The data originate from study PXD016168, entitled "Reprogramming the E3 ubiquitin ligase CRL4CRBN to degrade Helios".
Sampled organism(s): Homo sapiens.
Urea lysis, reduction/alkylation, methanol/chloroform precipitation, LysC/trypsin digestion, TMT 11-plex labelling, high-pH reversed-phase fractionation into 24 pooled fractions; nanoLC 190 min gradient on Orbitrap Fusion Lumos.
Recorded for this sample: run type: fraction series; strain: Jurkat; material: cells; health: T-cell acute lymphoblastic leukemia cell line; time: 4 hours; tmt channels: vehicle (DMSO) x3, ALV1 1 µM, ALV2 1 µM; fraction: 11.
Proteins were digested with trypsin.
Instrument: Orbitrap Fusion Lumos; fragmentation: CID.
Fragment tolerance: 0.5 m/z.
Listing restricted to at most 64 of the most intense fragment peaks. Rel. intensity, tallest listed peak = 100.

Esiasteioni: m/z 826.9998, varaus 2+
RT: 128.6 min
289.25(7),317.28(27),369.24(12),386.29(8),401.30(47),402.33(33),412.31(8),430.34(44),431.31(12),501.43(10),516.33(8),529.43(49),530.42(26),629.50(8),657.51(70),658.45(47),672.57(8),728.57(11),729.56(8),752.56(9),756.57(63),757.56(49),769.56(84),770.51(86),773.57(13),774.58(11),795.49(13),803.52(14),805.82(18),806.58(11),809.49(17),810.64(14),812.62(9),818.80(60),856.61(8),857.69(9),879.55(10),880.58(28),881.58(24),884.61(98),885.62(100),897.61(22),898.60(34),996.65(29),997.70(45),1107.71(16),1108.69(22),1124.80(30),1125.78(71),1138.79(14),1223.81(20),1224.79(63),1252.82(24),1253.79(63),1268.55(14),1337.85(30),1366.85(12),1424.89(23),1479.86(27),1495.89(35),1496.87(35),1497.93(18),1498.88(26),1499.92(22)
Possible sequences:
1. (tmt)-SLVQVQPGVDIIR (99%)
Modified residues: a TMT 6/10/11-plex tag on the N-terminus; Formula: C71[13C]4H130N19[15N]O21; Error: +1.6 ppm; Intensity explained: 41%; Backbone bonds with an ion: 9 of 12; Protein match: Large proline-rich protein BAG6 (BAG6, P46379); Peptide ends: one end was not made by the enzyme; Order not fixed by the main ion series: G8-V9, I11-R13
Peak assignments:
289.25(7) (a1),317.28(27) (b1),369.24(12) (?),386.29(8) (?),401.30(47) (y3),402.33(33) (?),412.31(8) (b2-H2O),430.34(44) (b2),431.31(12) (b2 13C),501.43(10) (a3),516.33(8) (y4),529.43(49) (b3),530.42(26) (?),629.50(8) (a4),657.51(70) (b4),658.45(47) (?),672.57(8) (y6),728.57(11) (a5),729.56(8) (?),752.56(9) (y7-NH3),756.57(63) (b5),757.56(49) (?),769.56(84) (y7),770.51(86) (?),773.57(13) (?),774.58(11) (?),795.49(13) (?),803.52(14) (?),805.82(18) (?),806.58(11) (?),809.49(17) (?),810.64(14) (?),812.62(9) (?),818.80(60) (?),856.61(8) (a6),857.69(9) (?),879.55(10) (y8-H2O),880.58(28) (y8-NH3),881.58(24) (?),884.61(98) (b6),885.62(100) (?),897.61(22) (y8),898.60(34) (?),996.65(29) (y9),997.70(45) (?),1107.71(16) (y10-NH3),1108.69(22) (?),1124.80(30) (y10),1125.78(71) (?),1138.79(14) (?),1223.81(20) (y11),1224.79(63) (?),1252.82(24) (b10),1253.79(63) (?),1268.55(14) (?),1337.85(30) (a11),1366.85(12) (?),1424.89(23) (?),1479.86(27) (?),1495.89(35) (?),1496.87(35) (?),1497.93(18) (?),1498.88(26) (?),1499.92(22) (?)